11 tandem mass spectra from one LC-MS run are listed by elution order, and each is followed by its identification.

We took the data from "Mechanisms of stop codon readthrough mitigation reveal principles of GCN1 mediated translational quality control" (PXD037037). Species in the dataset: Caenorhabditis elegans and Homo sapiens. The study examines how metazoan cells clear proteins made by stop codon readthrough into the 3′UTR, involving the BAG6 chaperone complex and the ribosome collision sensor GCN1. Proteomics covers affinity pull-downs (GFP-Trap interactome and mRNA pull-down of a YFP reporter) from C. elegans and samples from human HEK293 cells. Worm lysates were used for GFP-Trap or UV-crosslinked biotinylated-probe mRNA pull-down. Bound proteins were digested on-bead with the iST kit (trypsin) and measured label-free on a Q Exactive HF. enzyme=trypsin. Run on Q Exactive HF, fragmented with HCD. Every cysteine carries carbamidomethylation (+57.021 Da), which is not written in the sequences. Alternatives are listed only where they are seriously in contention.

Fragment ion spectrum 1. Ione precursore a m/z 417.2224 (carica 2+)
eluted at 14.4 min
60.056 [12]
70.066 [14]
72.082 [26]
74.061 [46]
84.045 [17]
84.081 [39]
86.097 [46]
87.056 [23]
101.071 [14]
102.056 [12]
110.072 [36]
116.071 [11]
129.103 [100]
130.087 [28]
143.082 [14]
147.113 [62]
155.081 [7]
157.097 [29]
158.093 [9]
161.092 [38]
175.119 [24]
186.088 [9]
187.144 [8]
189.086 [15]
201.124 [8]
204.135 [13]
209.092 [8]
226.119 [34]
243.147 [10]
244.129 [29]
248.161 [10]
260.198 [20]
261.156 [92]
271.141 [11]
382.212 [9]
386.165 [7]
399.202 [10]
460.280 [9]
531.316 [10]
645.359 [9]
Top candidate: TSNAAELK
Confidence: confident, 99%
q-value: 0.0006 | Protein match: Histidine phosphatase family protein (acp-6, Q9GUF2) | Residues: 176-183
What each peak is: y1-H2O+ = 129.103, y1+ = 147.113, a1+ = 74.061, Imm-L/I = 86.097, Imm-K-NH3 = 84.081, a2+ = 161.092, y1-NH3+ = 130.087, Imm-N = 87.056, y2+ = 260.198, Imm-E-H2O = 84.045, b2+ = 189.086, Imm-E = 102.056, y5+ = 531.316, y6+ = 645.359, y4+ = 460.280, int NAAE = 386.165

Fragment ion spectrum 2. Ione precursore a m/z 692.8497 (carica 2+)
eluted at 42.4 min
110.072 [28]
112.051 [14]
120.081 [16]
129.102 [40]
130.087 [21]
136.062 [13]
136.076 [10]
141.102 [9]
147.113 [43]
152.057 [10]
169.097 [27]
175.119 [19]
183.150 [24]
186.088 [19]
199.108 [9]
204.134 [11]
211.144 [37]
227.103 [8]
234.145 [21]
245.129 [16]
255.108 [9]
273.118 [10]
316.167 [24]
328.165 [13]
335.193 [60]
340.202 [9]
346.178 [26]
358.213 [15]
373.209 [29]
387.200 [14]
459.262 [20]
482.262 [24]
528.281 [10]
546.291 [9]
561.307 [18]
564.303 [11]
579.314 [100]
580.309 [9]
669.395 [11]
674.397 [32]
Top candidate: GQSLGHTAM[+15.9949]LPEK
Confidence: probable, 90%
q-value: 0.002 | Protein match: ATP-dependent zinc metalloprotease YME1 homolog (ymel-1, P54813) | Residues: 535-547
What each peak is: y1+ = 147.113, y1-H2O+ = 129.102, y3+ = 373.209, Imm-H = 110.072, y1-NH3+ = 130.087, b2+ = 186.088, b3+ = 273.118, b3-H2O+ = 255.108

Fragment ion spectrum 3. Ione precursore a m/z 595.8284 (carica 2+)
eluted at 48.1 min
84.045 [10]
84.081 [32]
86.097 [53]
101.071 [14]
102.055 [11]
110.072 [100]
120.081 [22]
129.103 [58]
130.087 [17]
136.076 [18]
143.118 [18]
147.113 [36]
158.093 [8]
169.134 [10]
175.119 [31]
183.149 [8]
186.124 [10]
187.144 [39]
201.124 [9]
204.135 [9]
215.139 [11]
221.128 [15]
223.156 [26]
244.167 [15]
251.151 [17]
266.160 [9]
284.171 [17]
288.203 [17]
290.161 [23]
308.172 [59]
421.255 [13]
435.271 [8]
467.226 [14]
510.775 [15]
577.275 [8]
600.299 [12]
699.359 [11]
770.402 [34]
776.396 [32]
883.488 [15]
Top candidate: GIHIAVGQMHK
Confidence: confident, 99%
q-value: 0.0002 | Protein match: Pescadillo homolog (lpd-7, Q95Y89) | Residues: 461-471
What each peak is: Imm-H = 110.072, b3+ = 308.172, y1-H2O+ = 129.103, Imm-L/I = 86.097, y1+ = 147.113, y7+ = 770.402, Imm-K-NH3 = 84.081, int IH-CO = 223.156, b3-H2O+ = 290.161, a2+ = 143.118, y1-NH3+ = 130.087, y2+ = 284.171, int IH = 251.151, y9++ = 510.775, y8+ = 883.488, Imm-Q = 101.071, b4+ = 421.255, y5+ = 600.299, y6+ = 699.359, Imm-Q-NH3 = 84.045, y2-H2O+ = 266.160, int IHIA = 435.271

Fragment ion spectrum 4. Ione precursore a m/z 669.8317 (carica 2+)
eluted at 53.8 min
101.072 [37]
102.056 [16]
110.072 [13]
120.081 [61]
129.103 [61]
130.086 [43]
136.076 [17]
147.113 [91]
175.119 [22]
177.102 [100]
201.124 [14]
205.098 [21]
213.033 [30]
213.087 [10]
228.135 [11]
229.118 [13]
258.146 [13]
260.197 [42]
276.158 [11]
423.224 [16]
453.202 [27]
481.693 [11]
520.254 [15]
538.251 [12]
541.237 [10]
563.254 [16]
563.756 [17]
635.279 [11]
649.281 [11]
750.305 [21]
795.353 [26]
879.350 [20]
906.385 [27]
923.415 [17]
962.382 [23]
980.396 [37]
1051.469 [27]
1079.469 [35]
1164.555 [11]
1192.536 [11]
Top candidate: RTFDDDETVIK
Confidence: confident, 99%
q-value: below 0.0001 | Protein match: Amiloride-sensitive sodium channel (del-6, Q8MPW0) | Residues: 218-228
What each peak is: y1+ = 147.113, y1-H2O+ = 129.103, Imm-F = 120.081, y1-NH3+ = 130.086, y2+ = 260.197, b8+ = 980.396, b9+ = 1079.469, a9+ = 1051.469, b8-H2O+ = 962.382, b6+ = 750.305, b7+ = 879.350, Imm-E = 102.056, b4+ = 520.254, int TV = 201.124, b8-H2O++ = 481.693, b5+ = 635.279

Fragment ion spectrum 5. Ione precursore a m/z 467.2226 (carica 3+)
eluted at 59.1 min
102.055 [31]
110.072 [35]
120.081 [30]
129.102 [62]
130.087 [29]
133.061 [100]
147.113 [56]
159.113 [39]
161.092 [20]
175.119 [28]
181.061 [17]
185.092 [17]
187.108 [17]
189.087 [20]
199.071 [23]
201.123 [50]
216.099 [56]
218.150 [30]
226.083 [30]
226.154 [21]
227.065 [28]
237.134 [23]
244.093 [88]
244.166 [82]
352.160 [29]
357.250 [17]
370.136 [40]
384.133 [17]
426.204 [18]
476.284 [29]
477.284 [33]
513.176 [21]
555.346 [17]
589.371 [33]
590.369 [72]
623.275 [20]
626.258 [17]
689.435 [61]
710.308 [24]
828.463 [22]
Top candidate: DQTSVEMHDIPK
Confidence: probable, 90%
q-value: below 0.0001 | Protein match: Amiloride-sensitive sodium channel (del-6, Q8MPW0) | Residues: 7-18
What each peak is: b2+ = 244.093, y2+ = 244.166, y1-H2O+ = 129.102, a2+ = 216.099, y1+ = 147.113, Imm-H = 110.072, Imm-E = 102.055, b2-H2O+ = 226.083, y1-NH3+ = 130.087, b2-NH3+ = 227.065, int EMHD = 513.176, y2-H2O+ = 226.154, y7-H2O++ = 426.204, y3+ = 357.250, int MHD = 384.133

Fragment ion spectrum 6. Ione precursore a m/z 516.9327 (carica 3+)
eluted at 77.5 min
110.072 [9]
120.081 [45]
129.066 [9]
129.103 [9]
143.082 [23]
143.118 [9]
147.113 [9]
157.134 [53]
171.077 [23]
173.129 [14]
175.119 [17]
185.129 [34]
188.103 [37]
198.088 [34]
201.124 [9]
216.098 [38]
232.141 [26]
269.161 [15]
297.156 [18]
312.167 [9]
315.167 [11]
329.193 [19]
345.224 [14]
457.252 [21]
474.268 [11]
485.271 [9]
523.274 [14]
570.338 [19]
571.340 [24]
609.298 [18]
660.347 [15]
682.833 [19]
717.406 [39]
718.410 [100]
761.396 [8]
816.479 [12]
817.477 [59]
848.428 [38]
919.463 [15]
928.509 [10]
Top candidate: LAFGDNSEVIRDGR
Confidence: probable, 90%
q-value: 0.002 | Protein match: Aspartate aminotransferase (got-2.1, O01804) | Residues: 102-115
What each peak is: a2+ = 157.134, Imm-F = 120.081, b2+ = 185.129, y2+ = 232.141, y12++ = 682.833, y11++ = 609.298, y1+ = 175.119, y9++ = 523.274

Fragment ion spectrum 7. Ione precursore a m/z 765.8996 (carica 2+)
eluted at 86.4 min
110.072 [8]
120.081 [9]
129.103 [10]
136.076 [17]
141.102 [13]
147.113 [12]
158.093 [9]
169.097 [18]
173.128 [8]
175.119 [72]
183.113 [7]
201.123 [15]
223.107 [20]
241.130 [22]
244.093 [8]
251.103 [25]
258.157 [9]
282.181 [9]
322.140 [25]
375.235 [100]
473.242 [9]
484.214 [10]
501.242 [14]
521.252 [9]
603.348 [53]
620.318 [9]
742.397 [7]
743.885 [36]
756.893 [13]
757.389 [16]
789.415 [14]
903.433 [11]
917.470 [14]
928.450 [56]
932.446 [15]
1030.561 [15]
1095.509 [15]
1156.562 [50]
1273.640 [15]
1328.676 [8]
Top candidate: TRNELQADIDSLR
Confidence: confident, 99%
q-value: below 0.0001 | Protein match: Transmembrane protein (CELE_W05F2.3, Q9TYT8) | Residues: 119-131
What each peak is: y3+ = 375.235, y1+ = 175.119, b8+ = 928.450, y5+ = 603.348, b10+ = 1156.562, b2-NH3+ = 241.130, precursor-NH3++ = 757.389, y9+ = 1030.561, y11+ = 1273.640, int SL = 201.123, y8+ = 917.470, y7+ = 789.415, b4+ = 501.242, precursor-H2O++ = 756.893, b4-NH3+ = 484.214, y1-NH3+ = 158.093, b2+ = 258.157, int NE = 244.093, int SL-CO = 173.128, int SL-H2O = 183.113

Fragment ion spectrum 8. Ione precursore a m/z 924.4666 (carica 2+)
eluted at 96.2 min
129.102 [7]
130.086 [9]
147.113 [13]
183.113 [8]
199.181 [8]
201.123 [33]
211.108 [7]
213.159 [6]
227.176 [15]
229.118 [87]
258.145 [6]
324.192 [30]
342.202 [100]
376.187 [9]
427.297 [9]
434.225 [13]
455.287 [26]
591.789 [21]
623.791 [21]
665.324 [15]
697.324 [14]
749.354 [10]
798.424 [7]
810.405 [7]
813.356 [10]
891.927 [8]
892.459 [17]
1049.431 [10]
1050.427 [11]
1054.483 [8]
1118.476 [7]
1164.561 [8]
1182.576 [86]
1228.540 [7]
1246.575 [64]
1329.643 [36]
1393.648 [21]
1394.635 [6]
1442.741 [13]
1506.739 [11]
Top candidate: EVLLFPAM[+15.9949]RPEDGTEK
Confidence: probable, 90%
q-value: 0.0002 | Protein match: Lysine--tRNA ligase (kars-1, Q22099) | Residues: 546-561
What each peak is: b3+ = 342.202, b2+ = 229.118, y11-CH4SO+ = 1182.576, y11+ = 1246.575, y12-CH4SO+ = 1329.643, a2+ = 201.123, b3-H2O+ = 324.192, b4+ = 455.287, y11++ = 623.791, y11-CH4SO++ = 591.789, y12+ = 1393.648, int LL = 227.176, y12-CH4SO++ = 665.324, y12++ = 697.324, y1+ = 147.113, y4+ = 434.225, y13+ = 1506.739, y1-NH3+ = 130.086, int LL-CO = 199.181, y1-H2O+ = 129.102, b2-H2O+ = 211.108, y14++ = 810.405, y2-H2O+ = 258.145, int VL = 213.159

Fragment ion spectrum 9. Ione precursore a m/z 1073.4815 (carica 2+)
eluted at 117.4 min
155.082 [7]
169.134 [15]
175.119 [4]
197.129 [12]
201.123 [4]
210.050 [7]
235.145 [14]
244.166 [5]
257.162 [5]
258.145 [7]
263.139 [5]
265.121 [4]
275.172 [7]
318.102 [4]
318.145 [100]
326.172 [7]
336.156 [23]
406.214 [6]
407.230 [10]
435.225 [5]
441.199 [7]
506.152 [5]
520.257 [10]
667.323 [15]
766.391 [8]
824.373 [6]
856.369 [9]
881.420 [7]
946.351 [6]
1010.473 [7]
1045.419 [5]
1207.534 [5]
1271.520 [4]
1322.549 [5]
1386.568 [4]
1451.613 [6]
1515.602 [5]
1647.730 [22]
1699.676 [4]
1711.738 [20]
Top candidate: ATYVPVEDNM[+15.9949]EDVFNMQK
Confidence: confident, 99%
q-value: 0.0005 | Protein match: ATP-dependent RNA helicase glh-1 (glh-1, P34689) | Residues: 294-311
What each peak is: b3-H2O+ = 318.145, b3+ = 336.156, y14-CH4SO+ = 1647.730, y14+ = 1711.738, int VP-CO = 169.134, y5+ = 667.323, int YV-CO = 235.145, int VP = 197.129, y4+ = 520.257, a4+ = 407.230, y14++ = 856.369, y6+ = 766.391, y7+ = 881.420, int PVED = 441.199, int PVE = 326.172, b2-H2O+ = 155.082, y8+ = 1010.473, y2-NH3+ = 258.145, y2+ = 275.172, y3+ = 406.214, y12-CH4SO+ = 1451.613, y14-CH4SO++ = 824.373, y12+ = 1515.602, b4+ = 435.225, int EDNM[+15.9949] = 506.152, int YV = 263.139, y2-H2O+ = 257.162, int TY = 265.121, y11+ = 1386.568

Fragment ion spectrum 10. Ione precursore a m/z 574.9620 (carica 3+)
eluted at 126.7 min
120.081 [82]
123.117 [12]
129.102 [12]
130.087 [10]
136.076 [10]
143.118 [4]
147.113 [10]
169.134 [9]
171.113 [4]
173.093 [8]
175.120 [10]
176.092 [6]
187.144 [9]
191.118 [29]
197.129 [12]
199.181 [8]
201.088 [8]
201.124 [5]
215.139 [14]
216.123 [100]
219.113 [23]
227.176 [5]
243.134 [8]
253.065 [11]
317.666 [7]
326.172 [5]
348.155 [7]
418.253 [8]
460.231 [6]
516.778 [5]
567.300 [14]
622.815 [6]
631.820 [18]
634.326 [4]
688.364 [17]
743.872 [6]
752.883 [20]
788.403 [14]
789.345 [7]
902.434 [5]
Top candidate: FAELETLLGDTDRSR
Confidence: confident, 99%
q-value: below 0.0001 | Protein match: Pre-mRNA-splicing factor Syf1/CRNKL1-like C-terminal HAT-repeats domain-containing protein (syf-3, A9D4S6) | Residues: 495-509
What each peak is: Imm-F = 120.081, a2+ = 191.118, b2+ = 219.113, y13++ = 752.883, y11++ = 631.820, y12++ = 688.364, y10++ = 567.300, int TL = 215.139, y14++ = 788.403, int TL-H2O = 197.129, y1+ = 175.120, int TL-CO = 187.144, int EL = 243.134, int AE = 201.088, int AE-CO = 173.093, int LL-CO = 199.181, y3+ = 418.253, y5++ = 317.666, b3+ = 348.155, y7-NH3+ = 789.345, y8++ = 460.231, y11-H2O++ = 622.815, y13-H2O++ = 743.872, y9++ = 516.778, int LL = 227.176, y8-NH3+ = 902.434, int LG-CO = 143.118, int LG = 171.113, y5+ = 634.326

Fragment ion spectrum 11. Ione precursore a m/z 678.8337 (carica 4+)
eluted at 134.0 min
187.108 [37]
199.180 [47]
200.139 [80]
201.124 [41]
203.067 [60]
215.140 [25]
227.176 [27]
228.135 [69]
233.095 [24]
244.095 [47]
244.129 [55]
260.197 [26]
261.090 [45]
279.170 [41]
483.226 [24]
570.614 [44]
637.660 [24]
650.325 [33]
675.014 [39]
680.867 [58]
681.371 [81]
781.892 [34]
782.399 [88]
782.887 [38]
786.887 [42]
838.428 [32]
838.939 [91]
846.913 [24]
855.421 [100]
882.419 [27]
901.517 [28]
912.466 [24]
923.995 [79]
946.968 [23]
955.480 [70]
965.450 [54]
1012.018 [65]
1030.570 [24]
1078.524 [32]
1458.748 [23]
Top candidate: SDMENIISIHNANNEEAWREVLK
Confidence: probable, 90%
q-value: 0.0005 | Protein match: Probable holocytochrome-c-type synthase (cchl-1, P53703) | Residues: 134-156
What each peak is: y14++ = 855.421, y16++ = 955.480, y17++ = 1012.018, b2+ = 203.067, y14+++ = 570.614, y13++ = 786.887, y17+++ = 675.014, y7+ = 901.517, y2+ = 260.197, y14-NH3++ = 846.913, y8+ = 1030.570, y12+ = 1458.748, y16-NH3++ = 946.968